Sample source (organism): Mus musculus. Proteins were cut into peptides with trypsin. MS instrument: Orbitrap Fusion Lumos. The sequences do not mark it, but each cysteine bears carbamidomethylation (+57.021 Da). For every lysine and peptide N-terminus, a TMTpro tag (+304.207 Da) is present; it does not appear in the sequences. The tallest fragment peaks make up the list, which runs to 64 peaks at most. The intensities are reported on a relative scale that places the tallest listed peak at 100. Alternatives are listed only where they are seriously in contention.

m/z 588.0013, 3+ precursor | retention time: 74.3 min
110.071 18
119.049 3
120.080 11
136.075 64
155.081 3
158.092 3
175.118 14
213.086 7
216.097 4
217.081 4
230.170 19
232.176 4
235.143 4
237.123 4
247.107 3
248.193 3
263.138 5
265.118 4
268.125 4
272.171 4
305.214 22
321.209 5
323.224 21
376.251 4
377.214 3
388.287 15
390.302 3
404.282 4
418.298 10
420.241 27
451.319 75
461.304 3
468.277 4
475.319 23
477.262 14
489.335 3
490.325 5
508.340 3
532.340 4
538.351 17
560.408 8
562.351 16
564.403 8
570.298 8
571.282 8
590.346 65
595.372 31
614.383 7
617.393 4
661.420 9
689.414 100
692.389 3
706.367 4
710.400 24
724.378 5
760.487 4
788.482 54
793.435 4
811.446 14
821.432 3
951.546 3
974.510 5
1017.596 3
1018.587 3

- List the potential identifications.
  - N(deam)GIVVYTDGSK	high

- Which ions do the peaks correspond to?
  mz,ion
451.319,y1
538.351,y2
595.372,y3
710.400,y4
811.446,y5
974.510,y6
420.241,b1
477.262,b2
590.346,b3
689.414,b4
788.482,b5
951.546,b6
692.389,y4-H2O
793.435,y5-H2O
562.351,a3
661.420,a4
760.487,a5
217.081,int(TD)
235.143,int(VY-CO)
237.123,int(YT-CO)
247.107,int(YT-H2O)
263.138,int(VY)
265.118,int(YT)
136.075,immonium Y
305.214,cleaved tag

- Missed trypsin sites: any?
  No, none.

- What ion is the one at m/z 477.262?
  The peak at m/z 477.262 comes from b2, that is, the first 2 residues (NG), charge 1+.

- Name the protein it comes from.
  Putative gag-pol protein (gag-pol, A0A346I7J8), residues 628 to 638; the same sequence is also encoded elsewhere (other genes: 6).